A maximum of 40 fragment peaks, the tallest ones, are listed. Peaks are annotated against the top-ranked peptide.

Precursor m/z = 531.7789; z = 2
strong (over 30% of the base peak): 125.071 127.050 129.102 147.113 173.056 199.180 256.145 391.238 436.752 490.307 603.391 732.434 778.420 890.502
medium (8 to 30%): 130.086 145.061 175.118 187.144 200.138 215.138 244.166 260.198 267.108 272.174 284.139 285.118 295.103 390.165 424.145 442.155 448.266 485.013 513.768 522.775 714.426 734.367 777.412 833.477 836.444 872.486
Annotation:
- y1-H2O, 129.10
- y1-NH3, 130.09
- a2, 145.06
- y1, 147.11
- b2, 173.06
- y2, 260.20
- y3, 391.24
- y8-H2O^2+, 436.75
- b5-H2O, 442.16
- y4, 490.31
- p-H2O^2+, 522.78
- y5, 603.39
- y6-H2O, 714.43
- y6, 732.43
- y7, 833.48
- y8-H2O, 872.49
- y8, 890.50
Assignment: GDGTEIVMLK, 0.99
Modified residues: none
Elemental formula: C45H79N11O16S
Calculated mass: 1061.5427 Da
Bonds covered: 8 of 9
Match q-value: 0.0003
Observed mass: 1061.543 Da
Order not fixed by the main ion series: G1-D2

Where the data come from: Organisms in this study: Spodoptera frugiperda and Trichoplusia ni. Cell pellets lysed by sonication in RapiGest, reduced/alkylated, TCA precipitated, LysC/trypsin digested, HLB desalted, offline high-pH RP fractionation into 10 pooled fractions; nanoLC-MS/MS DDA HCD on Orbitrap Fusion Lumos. Sample conditions: strain: High Five; material: cells; extract: tryptic peptides, high pH reversed-phase prefractionated; method: MaxQuant Andromeda peak list, HCD FTMS. The protease here was trypsin. Fragments with a clear isotope pattern were recalculated as singly charged ions.